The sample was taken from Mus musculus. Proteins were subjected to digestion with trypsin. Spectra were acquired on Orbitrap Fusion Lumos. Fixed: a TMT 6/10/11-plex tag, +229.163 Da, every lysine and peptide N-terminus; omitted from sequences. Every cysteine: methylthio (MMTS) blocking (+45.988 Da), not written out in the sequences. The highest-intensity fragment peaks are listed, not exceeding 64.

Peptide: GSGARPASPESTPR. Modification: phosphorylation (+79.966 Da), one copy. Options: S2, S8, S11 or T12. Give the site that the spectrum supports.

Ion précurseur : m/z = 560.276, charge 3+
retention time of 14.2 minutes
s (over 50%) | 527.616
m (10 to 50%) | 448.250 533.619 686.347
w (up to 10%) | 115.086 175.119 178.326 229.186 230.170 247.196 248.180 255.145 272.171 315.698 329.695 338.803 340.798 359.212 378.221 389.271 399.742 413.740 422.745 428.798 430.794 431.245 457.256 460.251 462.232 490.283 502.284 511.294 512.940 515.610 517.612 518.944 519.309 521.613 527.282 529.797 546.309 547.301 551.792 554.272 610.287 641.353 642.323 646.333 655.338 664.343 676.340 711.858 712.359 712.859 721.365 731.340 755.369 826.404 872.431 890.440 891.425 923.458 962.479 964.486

Evidence: y4 at 460.251, b10^2 at 610.287 and y6 at 686.347. Fits S8. Does not fit S11. The signal assigned to y4 at 460.251, b10^2 at 610.287 and y6 at 686.347 is compatible with S8 and not with T12. Judged by b5^2 at 329.695, b7^2 at 413.740 and b4 at 502.284, the fit is to S8 and not to S2. The residue carrying it is S8: GSGARPAS(ph)PESTPR.

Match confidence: very strong, 99%
Assigned peaks: 175.119 y1 | 272.171 y2 | 460.251 y4 | 686.347 y6 | 431.245 b3 | 502.284 b4 | 329.695 b5^2 | 378.221 b6^2 | 413.740 b7^2 | 610.287 b10^2 | 255.145 y2-17 | 755.369 y7-98 | 826.404 y8-98 | 923.458 y9-98 | 462.232 y9-98^2 | 641.353 b5-17 | 448.250 b8-98^2 | 655.338 b12-98^2 | 527.616 precursor-98^3 | 554.272 precursor-18^3 | 230.170 whole tag